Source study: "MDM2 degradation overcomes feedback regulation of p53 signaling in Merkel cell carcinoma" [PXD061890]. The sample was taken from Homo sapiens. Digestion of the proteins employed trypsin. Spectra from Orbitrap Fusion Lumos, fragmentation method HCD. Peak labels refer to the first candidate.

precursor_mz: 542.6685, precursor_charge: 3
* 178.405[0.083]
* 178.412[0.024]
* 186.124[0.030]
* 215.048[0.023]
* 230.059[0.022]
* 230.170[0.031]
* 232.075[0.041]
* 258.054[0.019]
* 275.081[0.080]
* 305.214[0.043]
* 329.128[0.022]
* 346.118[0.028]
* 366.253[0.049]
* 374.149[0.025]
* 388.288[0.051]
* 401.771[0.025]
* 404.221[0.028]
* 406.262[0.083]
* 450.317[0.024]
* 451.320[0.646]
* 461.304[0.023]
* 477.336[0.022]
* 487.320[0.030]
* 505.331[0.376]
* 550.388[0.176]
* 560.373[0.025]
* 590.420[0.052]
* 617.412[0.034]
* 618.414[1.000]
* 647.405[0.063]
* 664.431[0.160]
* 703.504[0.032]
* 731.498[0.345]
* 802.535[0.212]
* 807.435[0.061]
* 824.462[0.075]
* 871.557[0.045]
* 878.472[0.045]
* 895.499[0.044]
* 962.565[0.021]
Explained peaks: 451.320 [y1 +K[TMTpro]] | 550.388 [y2 +V] | 664.431 [y3 +N] | 824.462 [y4 +C[Carbamidomethyl]] | 895.499 [y5 +A] | 406.262 [b1 +[TMTpro]-T] | 505.331 [b2 +V] | 618.414 [b3 +L] | 731.498 [b4 +I] | 802.535 [b5 +A] | 962.565 [b6 +C[Carbamidomethyl]] | 647.405 [y3-NH3] | 807.435 [y4-NH3] | 404.221 [y4-NH3²⁺] | 878.472 [y5-NH3] | 487.320 [b2-H2O] | 477.336 [a2] | 590.420 [a3] | 703.504 [a4] | 232.075 [int AC[Carbamidomethyl]] | 275.081 [int C[Carbamidomethyl]N] | 346.118 [int AC[Carbamidomethyl]N] | 374.149 [int C[Carbamidomethyl]NV] | 305.214 [intact tag]
First choice: [TMTpro]-TVLIAC[Carbamidomethyl]NVK[TMTpro]
Estimated probability: 99%
Chemical formula: C60[13C]14H130N14[15N]4O19S
Theoretical neutral mass: 1624.9831 Da
Precursor mass error: +0.3 ppm
Matched intensity: 87%
Bonds covered: 8 of 8
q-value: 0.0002
Residues whose order the peaks leave open: none